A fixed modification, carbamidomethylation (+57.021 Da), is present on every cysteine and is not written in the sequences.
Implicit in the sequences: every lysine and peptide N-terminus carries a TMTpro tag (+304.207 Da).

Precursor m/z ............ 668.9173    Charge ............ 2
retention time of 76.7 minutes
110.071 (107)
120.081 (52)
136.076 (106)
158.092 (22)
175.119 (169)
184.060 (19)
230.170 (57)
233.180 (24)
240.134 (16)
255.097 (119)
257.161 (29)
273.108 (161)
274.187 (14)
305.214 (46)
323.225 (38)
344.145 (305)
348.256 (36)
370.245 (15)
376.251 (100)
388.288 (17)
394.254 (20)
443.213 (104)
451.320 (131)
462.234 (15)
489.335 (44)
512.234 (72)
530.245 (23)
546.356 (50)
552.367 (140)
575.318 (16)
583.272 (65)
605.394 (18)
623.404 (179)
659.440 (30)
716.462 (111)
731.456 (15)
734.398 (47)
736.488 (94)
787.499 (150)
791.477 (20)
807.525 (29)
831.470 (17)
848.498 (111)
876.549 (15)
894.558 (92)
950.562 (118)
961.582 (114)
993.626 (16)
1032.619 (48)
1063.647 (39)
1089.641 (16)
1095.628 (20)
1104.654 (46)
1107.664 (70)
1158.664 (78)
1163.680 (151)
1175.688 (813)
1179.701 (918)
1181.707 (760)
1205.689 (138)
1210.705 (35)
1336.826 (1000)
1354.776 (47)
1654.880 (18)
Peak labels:
175.119: y_1
274.187: y_2
791.477: y_7
848.498: y_8
961.582: y_9
376.251: b_1
489.335: b_2
546.356: b_3
659.440: b_4
716.462: b_5
787.499: b_6
950.562: b_7
1063.647: b_8
158.092: y_1-NH3
257.161: y_2-NH3
370.245: y_3-NH3
831.470: y_8-NH3
348.256: a_1
1336.826: prec
136.076: imm Y
305.214: whole tag
Match: AIGIGAYLVR, probability 0.99
Calculated monoisotopic mass: 1335.8199 Da
Precursor mass error: +0.1 ppm
Matched intensity: 31%
Backbone bonds with an ion: 9 of 9
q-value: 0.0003
Residues whose order the peaks leave open: none

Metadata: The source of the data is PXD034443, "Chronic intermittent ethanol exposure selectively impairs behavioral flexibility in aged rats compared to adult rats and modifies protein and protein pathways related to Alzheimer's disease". The biological material was derived from Rattus norvegicus. The sample: material: hippocampus; time: young adult (8 weeks old at start); tmt mix: ethanol gavage and water gavage rats; fraction: 18. The proteins had been digested by trypsin. Data acquired on Q Exactive HF.